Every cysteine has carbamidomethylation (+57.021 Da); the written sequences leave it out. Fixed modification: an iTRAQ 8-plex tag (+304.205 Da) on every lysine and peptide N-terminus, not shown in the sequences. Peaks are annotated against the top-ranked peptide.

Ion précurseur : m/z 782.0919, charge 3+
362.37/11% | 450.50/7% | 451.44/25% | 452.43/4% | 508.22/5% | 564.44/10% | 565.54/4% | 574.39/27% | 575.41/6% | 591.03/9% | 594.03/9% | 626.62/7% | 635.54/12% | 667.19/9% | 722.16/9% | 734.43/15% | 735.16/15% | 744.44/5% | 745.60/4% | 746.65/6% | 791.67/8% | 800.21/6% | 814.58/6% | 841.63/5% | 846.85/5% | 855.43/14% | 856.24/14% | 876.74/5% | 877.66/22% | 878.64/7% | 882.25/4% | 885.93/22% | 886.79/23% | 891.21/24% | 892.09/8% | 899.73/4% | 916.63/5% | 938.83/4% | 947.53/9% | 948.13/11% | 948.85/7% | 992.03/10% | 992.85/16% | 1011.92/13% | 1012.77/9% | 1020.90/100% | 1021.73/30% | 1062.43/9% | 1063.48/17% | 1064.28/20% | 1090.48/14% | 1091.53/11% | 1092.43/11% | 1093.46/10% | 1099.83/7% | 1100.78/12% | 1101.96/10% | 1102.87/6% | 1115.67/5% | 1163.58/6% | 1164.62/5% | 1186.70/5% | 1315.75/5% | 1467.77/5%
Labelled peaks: no ion series assigned
Candidate sequences: unknown
Neutral mass: 2343.254 Da

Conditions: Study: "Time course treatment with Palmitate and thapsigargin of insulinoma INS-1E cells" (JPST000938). Sampled organism(s): Rattus rattus. The digesting enzyme was trypsin. Instrument: LTQ Orbitrap Velos, CID. Fragment tolerance: 0.5 m/z.